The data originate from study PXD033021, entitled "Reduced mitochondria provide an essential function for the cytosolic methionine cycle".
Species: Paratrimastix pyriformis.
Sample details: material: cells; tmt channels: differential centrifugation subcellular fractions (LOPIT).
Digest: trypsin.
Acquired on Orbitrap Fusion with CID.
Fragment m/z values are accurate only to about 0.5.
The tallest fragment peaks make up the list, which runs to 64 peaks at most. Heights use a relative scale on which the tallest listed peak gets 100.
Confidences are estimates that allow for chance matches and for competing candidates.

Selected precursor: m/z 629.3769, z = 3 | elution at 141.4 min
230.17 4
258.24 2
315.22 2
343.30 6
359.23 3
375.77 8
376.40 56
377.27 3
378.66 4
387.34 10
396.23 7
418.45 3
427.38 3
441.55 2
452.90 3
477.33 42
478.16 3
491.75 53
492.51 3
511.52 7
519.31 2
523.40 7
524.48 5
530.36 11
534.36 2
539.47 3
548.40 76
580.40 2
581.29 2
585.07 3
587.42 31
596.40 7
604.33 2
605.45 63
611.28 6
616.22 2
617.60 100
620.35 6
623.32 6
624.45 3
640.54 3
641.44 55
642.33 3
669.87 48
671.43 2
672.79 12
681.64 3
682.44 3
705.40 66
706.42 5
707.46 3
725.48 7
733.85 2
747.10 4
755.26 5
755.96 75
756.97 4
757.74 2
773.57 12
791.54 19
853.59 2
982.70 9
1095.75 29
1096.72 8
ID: [TMT6plex]-LPAITQELWGATK[TMT6plex] 0.99
Mods: a TMT 6/10/11-plex tag on the N-terminus and a TMT 6/10/11-plex tag on K13
Formula: C82[13C]8H146N18[15N]2O23
Calculated monoisotopic mass: 1885.1079 Da
Intensity explained: 74%
Bonds covered: 10 of 12
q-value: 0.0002
Protein match: Dynein heavy chain 8 (PAPYR_5947, A0ABQ8ULL9)
Position in protein: 2331-2343
Precursor neutral mass: 1885.109 Da
Order not fixed by the main ion series: P2-A3, I4-T5
Peak annotations: y1 376.40, y2 477.33, y3 548.40, y4 605.45, y5 791.54, y6++ 452.90, b1 343.30, b3 511.52, b5 725.48, b6 853.59, b6++ 427.38, b7 982.70, b7++ 491.75, b8 1095.75, b9++ 641.44, b10++ 669.87, b11++ 705.40, b12++ 755.96, y3-H2O 530.36, y4-H2O 587.42, y5-H2O 773.57, y5-H2O++ 387.34, y1 iso1 377.27, y2 iso1 478.16, b8 iso1 1096.72